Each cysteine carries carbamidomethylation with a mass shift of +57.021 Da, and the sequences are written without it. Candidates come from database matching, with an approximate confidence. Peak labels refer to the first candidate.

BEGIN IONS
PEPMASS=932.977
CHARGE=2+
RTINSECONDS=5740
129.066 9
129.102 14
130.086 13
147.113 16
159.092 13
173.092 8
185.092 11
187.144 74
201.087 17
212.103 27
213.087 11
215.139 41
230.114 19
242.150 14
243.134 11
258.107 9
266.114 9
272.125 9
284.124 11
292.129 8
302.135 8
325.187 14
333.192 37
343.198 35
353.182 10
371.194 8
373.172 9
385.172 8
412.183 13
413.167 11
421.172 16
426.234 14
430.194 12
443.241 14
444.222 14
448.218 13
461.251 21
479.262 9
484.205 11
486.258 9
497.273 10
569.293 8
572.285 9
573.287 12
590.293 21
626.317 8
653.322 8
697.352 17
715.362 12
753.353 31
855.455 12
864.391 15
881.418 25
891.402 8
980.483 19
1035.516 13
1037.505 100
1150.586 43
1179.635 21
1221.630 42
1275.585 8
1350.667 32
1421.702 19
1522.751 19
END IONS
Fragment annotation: {"y1-H2O": 129.102, "y1-NH3": 130.086, "y1": 147.113, "immonium W": 159.092, "internal TA": 173.092, "a2": 187.144, "internal AE": 201.087, "internal QT-H2O": 212.103, "b2": 215.139, "internal QT": 230.114, "internal IQ": 242.150, "internal EQ": 258.107, "internal AEA": 272.125, "internal TAE-H2O": 284.124, "internal QY": 292.129, "internal TAE": 302.135, "b3-H2O": 325.187, "y2": 333.192, "b3": 343.198, "internal EALG": 371.194, "internal TAEA": 373.172, "internal QYE": 421.172, "b4-H2O": 426.234, "internal QTAE": 430.194, "y3-H2O": 443.241, "y3-NH3": 444.222, "internal GVQY": 448.218, "y3": 461.251, "b5-H2O": 497.273, "y4-H2O": 572.285, "y4": 590.293, "b6-H2O": 626.317, "b7-H2O": 697.352, "b7": 715.362, "y5": 753.353, "y6-NH3": 864.391, "y6": 881.418, "y7": 980.483, "y8": 1037.505, "y9": 1150.586, "y10": 1221.630, "y11": 1350.667, "y12": 1421.702, "y13": 1522.751}
Rank 1: TIQTAEALGVQYEQWK
Estimated probability: 0.99
Modifications: none | Elemental formula: C84H129N21O27 | Calculated mass: 1863.9367 Da | Share of listed intensity explained: 81% | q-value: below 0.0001 | Observed mass: 1863.939 Da | Order not shown by the fragments: T1-I2

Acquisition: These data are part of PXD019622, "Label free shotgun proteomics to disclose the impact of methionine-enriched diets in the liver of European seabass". Sample from Dicentrarchus labrax. Sample details: material: liver; time: 85 days of feeding. The sample was digested using trypsin. The mass spectrometer was Q Exactive.